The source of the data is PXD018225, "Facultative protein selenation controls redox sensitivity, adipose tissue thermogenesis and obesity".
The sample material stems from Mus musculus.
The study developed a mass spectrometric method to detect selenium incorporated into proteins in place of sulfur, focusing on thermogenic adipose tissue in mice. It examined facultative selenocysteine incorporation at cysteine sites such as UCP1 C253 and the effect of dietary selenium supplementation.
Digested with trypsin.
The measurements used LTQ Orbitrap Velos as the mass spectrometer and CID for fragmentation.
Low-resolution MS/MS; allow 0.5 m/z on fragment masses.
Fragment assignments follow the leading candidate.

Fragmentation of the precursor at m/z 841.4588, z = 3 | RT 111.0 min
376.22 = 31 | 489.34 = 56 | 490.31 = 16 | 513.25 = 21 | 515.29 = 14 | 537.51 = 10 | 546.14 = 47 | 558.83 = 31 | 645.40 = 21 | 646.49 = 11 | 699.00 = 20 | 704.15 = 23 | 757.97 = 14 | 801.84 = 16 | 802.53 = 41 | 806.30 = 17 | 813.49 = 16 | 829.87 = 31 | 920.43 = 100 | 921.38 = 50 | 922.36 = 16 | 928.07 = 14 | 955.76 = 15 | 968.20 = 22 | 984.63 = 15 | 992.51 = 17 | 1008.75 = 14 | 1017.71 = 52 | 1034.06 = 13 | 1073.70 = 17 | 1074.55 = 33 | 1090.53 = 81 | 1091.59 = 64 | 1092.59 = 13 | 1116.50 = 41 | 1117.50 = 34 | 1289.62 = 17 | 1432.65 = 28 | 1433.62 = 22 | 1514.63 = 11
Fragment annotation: 376.22 [y1] | 489.34 [y2] | 645.40 [y4] | 1090.53 [y8] | 704.15 [y11^2] | 801.84 [y13^2] | 955.76 [y16^2] | 920.43 [b6] | 1116.50 [b8] | 558.83 [b8^2] | 1432.65 [b11] | 968.20 [b16^2] | 1017.71 [b17^2] | 515.29 [b3-H3PO4] | 829.87 [b13-H2O^2] | 490.31 [y2+i] | 646.49 [y4+i] | 921.38 [b6+i] | 1091.59 [y8+i] | 1117.50 [b8+i] | 1433.62 [b11+i]
Shortlist:
1. (+229.16)-AMT(+79.97)PPLPVSTQPFSNGVLK(+229.16) (strong)
Modifications: a TMT 6/10/11-plex tag on the N-terminus, phosphorylation on T3 and a TMT 6/10/11-plex tag on K19
Molecular formula: C106[13C]8H187N24[15N]2O33PS
Calculated mass: 2521.3421 Da
Intensity explained: 68%
Protein: A-kinase anchor protein 1, mitochondrial (Akap1, O08715)
Location: 485-503
Organism: Mus musculus
Measured neutral mass: 2521.355 Da